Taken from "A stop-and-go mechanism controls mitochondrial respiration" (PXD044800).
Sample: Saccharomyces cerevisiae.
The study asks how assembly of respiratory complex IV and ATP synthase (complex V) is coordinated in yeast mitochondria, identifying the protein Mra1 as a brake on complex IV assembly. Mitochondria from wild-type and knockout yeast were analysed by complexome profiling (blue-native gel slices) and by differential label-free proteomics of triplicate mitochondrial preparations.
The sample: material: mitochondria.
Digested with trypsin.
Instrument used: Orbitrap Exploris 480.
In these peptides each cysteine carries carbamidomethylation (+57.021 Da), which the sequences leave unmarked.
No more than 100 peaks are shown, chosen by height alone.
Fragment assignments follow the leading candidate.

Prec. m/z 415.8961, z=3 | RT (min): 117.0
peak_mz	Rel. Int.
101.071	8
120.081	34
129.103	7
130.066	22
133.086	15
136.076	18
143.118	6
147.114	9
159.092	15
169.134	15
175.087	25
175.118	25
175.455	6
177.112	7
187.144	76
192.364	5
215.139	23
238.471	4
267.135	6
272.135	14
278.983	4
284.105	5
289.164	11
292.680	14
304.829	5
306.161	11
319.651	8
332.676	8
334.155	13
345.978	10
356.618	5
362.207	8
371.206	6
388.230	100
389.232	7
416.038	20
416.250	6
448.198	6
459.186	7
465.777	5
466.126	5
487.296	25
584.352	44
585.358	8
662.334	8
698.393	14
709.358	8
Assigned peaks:
388.230	y3
187.144	a2
584.352	y5
120.081	imm(F)
175.118	y1
487.296	y4
215.139	b2
159.092	imm(W)
292.680	y5^2
698.393	y6
272.135	y2-17
334.155	int FW
306.161	int FW-28
289.164	y2
662.334	b5
585.358	y5 13C
362.207	b3
389.232	y3 13C
371.206	y3-17
448.198	int FWN
Proposed sequence: TLFWNPVVNR
Confidence: 0.99
Calculated monoisotopic mass: 1244.6666 Da
Error: -0.1 ppm
Explained intensity: 65%
Protein: Cytochrome c oxidase subunit 13, mitochondrial (COX13, P32799)
Protein positions: 114-123